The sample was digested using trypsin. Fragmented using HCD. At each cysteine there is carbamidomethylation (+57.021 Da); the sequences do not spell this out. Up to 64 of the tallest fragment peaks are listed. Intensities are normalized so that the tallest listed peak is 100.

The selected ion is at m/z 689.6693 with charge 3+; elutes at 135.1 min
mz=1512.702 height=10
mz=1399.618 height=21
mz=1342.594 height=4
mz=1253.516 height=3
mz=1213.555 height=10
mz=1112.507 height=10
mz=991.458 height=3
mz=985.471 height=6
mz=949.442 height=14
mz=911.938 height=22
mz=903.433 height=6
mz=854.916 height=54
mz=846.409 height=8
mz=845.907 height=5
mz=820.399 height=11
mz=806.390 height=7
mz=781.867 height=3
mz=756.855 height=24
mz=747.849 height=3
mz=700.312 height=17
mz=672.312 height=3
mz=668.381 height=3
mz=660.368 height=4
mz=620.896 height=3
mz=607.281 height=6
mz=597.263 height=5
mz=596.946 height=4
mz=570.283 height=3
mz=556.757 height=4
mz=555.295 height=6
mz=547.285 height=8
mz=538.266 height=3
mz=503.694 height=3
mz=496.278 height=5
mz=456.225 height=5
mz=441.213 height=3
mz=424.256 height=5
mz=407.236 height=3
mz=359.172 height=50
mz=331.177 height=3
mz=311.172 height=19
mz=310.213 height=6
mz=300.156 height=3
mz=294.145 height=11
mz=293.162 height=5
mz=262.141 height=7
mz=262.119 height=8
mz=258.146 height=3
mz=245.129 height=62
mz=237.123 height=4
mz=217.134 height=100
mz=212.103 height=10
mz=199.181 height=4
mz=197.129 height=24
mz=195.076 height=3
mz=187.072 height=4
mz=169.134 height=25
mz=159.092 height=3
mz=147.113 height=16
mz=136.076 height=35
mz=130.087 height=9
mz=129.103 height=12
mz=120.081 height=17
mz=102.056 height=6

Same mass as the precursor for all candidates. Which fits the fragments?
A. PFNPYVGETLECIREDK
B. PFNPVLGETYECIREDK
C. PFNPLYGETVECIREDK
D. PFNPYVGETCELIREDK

Option B: PFNPVLGETYECIREDK. Compare the matched b and y ions: 14 for A, 25 for B, 14 for C and 12 for D.

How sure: very high, 99%
Interpreted peaks:
- Imm-E, 102.056
- Imm-F, 120.081
- y1-H2O, 129.103
- y1-NH3, 130.087
- Imm-Y, 136.076
- y1, 147.113
- int PV-CO, 169.134
- int GE, 187.072
- int PV, 197.129
- int NP, 212.103
- a2, 217.134
- b2, 245.129
- int FN, 262.119
- y2, 262.141
- int LGE, 300.156
- int PVL, 310.213
- int NPV, 311.172
- a3, 331.177
- b3, 359.172
- int NPVL, 424.256
- b4, 456.225
- int PVLGE, 496.278
- b5-NH3, 538.266
- y4, 547.285
- b5, 555.295
- y8^2+, 556.757
- y14^3+, 570.283
- y9^2+, 607.281
- y5, 660.368
- b6, 668.381
- y11^2+, 700.312
- y12-H2O^2+, 747.849
- y12^2+, 756.855
- y13^2+, 806.390
- y6, 820.399
- y14-H2O^2+, 845.907
- y14-NH3^2+, 846.409
- y14^2+, 854.916
- b15^2+, 903.433
- y15^2+, 911.938
- y7, 949.442
- y16^2+, 985.471
- y8, 1112.507
- y9, 1213.555
- y10, 1342.594
- y11, 1399.618
- y12, 1512.702